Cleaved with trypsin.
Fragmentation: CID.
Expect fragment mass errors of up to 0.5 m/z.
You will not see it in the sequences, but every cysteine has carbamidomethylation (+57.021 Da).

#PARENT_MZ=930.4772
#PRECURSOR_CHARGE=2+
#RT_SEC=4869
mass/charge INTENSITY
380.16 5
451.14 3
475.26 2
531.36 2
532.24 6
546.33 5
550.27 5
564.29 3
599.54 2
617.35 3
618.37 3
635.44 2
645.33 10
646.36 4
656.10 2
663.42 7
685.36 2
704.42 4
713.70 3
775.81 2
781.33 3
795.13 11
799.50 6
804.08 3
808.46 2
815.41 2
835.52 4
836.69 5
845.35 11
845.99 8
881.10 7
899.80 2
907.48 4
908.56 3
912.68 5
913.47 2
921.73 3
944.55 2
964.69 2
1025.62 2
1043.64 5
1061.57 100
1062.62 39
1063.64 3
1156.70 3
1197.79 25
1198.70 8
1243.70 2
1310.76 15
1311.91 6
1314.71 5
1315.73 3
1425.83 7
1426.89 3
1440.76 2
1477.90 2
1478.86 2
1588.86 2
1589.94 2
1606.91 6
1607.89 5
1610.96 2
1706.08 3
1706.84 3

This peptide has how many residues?
Its length is 16 residues.

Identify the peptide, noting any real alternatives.
VATYDLK[Label:13C(6)15N(2)]PEMSAYEVK[Label:13C(6)15N(2)]
Confidence in the match: almost certain, 99%

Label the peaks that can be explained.
- 546.33: y4+
- 617.35: y5+ +A
- 704.42: y6+ +S
- 835.52: y7+ +M
- 1061.57: y9+ +PE
- 1197.79: y10+ +K[Label:13C(6)15N(2)]
- 1310.76: y11+ +L
- 1425.83: y12+ +D
- 795.13: y13++ +Y
- 845.35: y14++ +T
- 881.10: y15++ +A
- 550.27: b5+
- 663.42: b6+ +L
- 799.50: b7+ +K[Label:13C(6)15N(2)]
- 1025.62: b9+ +PE
- 1156.70: b10+ +M
- 1243.70: b11+ +S
- 1314.71: b12+ +A
- 1606.91: b14+ +YE
- 1043.64: y9-H2O+
- 532.24: b5-H2O+
- 645.33: b6-H2O+
- 635.44: a6+
- 921.73: precursor-H2O++
- 1062.62: y9+ isotope
- 1198.70: y10+ isotope
- 1311.91: y11+ isotope
- 1315.73: b12+ isotope
- 1426.89: y12+ isotope
- 1607.89: b14+ isotope